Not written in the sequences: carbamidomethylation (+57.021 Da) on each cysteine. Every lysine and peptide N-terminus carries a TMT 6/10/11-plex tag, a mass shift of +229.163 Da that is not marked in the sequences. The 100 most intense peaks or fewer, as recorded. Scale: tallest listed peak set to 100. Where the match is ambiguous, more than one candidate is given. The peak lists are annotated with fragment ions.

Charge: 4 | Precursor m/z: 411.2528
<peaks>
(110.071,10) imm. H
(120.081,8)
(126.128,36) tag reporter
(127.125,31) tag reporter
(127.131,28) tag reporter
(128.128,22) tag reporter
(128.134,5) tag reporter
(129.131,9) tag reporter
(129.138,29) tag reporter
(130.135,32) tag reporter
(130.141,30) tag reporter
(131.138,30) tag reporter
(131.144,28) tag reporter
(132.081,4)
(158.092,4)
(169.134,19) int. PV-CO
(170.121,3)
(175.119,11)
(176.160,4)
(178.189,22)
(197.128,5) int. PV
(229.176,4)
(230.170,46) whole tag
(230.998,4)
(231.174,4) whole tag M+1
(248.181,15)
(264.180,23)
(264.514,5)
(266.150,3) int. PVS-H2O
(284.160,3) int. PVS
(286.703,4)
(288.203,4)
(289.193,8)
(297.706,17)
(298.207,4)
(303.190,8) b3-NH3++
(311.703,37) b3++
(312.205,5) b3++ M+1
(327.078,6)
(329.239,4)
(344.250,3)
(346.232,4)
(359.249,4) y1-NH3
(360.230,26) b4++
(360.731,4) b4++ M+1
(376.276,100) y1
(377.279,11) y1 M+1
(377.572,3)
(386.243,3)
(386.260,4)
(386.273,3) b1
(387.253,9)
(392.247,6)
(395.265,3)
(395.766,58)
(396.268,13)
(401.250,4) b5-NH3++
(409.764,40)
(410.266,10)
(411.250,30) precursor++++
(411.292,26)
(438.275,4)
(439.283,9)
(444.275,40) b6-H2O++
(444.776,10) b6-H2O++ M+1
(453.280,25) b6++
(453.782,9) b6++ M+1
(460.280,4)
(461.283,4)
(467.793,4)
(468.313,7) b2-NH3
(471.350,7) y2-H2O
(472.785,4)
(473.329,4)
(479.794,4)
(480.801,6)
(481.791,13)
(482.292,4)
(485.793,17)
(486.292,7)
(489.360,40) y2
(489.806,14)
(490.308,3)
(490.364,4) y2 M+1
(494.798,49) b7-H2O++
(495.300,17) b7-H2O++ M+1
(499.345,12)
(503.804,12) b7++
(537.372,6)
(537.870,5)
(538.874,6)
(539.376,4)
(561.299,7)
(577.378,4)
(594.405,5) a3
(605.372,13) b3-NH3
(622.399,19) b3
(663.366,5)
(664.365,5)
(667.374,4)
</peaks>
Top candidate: RVHPVSTM(ox)IK, probability 0.99
Modified residues: oxidation on M8; Elemental formula: C67[13C]8H130N18[15N]2O18S; Error: +1.2 ppm; Intensity explained: 63%; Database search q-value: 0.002

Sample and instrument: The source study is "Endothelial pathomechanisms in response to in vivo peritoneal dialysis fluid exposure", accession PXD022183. Material from Homo sapiens was analysed. The enzyme used for digestion was trypsin. Instrument: Q Exactive (fragmentation by HCD).